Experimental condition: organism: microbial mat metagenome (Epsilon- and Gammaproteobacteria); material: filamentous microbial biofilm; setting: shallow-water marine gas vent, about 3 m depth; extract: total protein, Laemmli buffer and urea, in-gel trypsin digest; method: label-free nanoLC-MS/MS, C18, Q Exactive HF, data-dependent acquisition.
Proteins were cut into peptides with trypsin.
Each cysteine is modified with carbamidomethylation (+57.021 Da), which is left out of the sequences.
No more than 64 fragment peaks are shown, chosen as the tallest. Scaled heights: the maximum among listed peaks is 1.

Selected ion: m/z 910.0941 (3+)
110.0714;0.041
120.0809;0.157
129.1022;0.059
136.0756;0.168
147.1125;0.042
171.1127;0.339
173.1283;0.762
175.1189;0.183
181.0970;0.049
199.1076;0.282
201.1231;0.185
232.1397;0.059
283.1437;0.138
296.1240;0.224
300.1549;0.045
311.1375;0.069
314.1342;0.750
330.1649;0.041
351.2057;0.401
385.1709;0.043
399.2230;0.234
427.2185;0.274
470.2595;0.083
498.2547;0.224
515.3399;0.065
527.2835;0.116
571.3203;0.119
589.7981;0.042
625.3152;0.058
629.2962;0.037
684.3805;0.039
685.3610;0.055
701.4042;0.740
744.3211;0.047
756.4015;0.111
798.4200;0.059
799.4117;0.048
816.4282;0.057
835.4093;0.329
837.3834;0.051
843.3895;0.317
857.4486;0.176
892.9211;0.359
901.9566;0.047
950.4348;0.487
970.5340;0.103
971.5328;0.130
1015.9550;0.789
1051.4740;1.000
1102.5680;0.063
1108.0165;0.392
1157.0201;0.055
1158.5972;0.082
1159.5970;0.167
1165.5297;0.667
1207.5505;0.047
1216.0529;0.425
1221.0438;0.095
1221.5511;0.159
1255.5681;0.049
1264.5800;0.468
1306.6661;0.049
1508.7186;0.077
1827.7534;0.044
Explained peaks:
175.1189 y1
515.3399 y4
701.4042 y6
351.2057 y6++
816.4282 y7
589.7981 y10++
625.3152 y11++
1216.0529 y21++
1264.5800 y22++
843.3895 y22+++
201.1231 b2
684.3805 y6-NH3
798.4200 y7-H2O
799.4117 y7-NH3
1255.5681 y22-H2O++
173.1283 a2
300.1549 int(DLA)
399.2230 int(VDLA)
120.0809 imm. F
136.0756 imm. Y
Top candidate: SIPVDLAM[+15.9949]DDCFVAYAQN[+0.9840]GEALRR - 90%
Molecular formula: C116H182N32O40S2; Theoretical neutral mass: 2727.2633 Da; Mass error: -1.0 ppm; Matched intensity: 34%; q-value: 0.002; Order not shown by the fragments: S1-I2, V4-V13, Y15-Q17, G19-E20, A21-R23